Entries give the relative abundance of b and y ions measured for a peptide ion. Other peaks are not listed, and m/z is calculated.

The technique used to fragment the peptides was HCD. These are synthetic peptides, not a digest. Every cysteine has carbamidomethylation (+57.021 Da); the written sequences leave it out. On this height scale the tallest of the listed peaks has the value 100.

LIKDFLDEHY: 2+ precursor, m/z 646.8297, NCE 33
182.081 ... 10 (y1)
227.175 ... 17 (b2)
319.140 ... 59 (y2)
355.270 ... 2 (b3)
448.183 ... 32 (y3)
470.297 ... 15 (b4)
533.746 ... 100 (y8 2+)
556.293 ... 7 (b9 2+)
563.210 ... 26 (y4)
590.288 ... 18 (y9 2+)
617.366 ... 5 (b5)
676.294 ... 23 (y5)
730.450 ... 2 (b6)
823.362 ... 46 (y6)
845.477 ... 7 (b7)
938.389 ... 99 (y7)
974.519 ... 10 (b8)
1066.484 ... 98 (y8)
1179.568 ... 8 (y9)

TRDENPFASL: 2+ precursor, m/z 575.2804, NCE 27
132.102 ... 15 (y1)
219.134 ... 69 (y2)
290.171 ... 6 (y3)
308.638 ... 5 (b5 2+)
357.164 ... 45 (b6 2+)
430.698 ... 18 (b7 2+)
466.217 ... 32 (b8 2+)
502.226 ... 4 (b4)
509.733 ... 11 (b9 2+)
534.292 ... 11 (y5)
616.269 ... 90 (b5)
713.321 ... 3 (b6)
860.390 ... 49 (b7)
931.427 ... 100 (b8)
1018.459 ... 17 (b9)

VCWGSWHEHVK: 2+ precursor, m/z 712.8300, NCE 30
147.113 ... 17 (y1)
246.181 ... 10 (y2)
260.106 ... 76 (b2)
383.240 ... 16 (y3)
490.241 ... 10 (y8 2+)
512.283 ... 13 (y4)
583.281 ... 55 (y9 2+)
590.239 ... 17 (b5)
639.777 ... 5 (b10 2+)
649.342 ... 24 (y5)
663.296 ... 77 (y10 2+)
835.421 ... 16 (y6)
913.377 ... 3 (b7)
922.453 ... 22 (y7)
979.474 ... 73 (y8)
1042.420 ... 4 (b8)
1165.554 ... 100 (y9)
1179.479 ... 10 (b9)
1278.547 ... 4 (b10)
1325.584 ... 4 (y10)

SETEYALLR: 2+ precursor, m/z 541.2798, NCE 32
175.119 ... 21 (y1)
217.082 ... 62 (b2)
288.203 ... 14 (y2)
318.130 ... 11 (b3)
318.197 ... 1 (y5 2+)
401.287 ... 19 (y3)
447.172 ... 3 (b4)
472.324 ... 46 (y4)
635.388 ... 95 (y5)
764.430 ... 42 (y6)
865.478 ... 100 (y7)

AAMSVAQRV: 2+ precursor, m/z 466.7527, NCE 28
143.081 ... 15 (b2)
274.122 ... 6 (b3)
274.187 ... 4 (y2)
286.679 ... 2 (y5 2+)
361.154 ... 5 (b4)
395.716 ... 9 (y7 2+)
402.246 ... 12 (y3)
460.222 ... 1 (b5)
473.283 ... 69 (y4)
572.352 ... 40 (y5)
659.383 ... 100 (y6)
790.424 ... 36 (y7)
861.461 ... 3 (y8)

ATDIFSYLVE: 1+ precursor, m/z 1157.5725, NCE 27
173.092 ... 2 (b2)
247.129 ... 18 (y2)
288.119 ... 33 (b3)
360.213 ... 5 (y3)
401.203 ... 52 (b4)
523.276 ... 9 (y4)
548.271 ... 34 (b5)
635.304 ... 32 (b6)
757.377 ... 3 (y6)
798.367 ... 100 (b7)
911.451 ... 78 (b8)
1010.519 ... 22 (b9)

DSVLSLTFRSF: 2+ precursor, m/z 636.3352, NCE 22
166.086 ... 11 (y1)
203.066 ... 11 (b2)
253.118 ... 35 (y2)
302.135 ... 73 (b3)
409.219 ... 16 (y3)
415.219 ... 50 (b4)
485.771 ... 13 (y8 2+)
502.251 ... 21 (b5)
510.280 ... 11 (b9 2+)
535.306 ... 12 (y9 2+)
553.796 ... 5 (b10 2+)
556.288 ... 38 (y4)
615.335 ... 8 (b6)
657.336 ... 74 (y5)
716.383 ... 9 (b7)
770.420 ... 40 (y6)
857.452 ... 100 (y7)
970.536 ... 47 (y8)
1019.552 ... 19 (b9)
1069.604 ... 3 (y9)
1106.584 ... 4 (b10)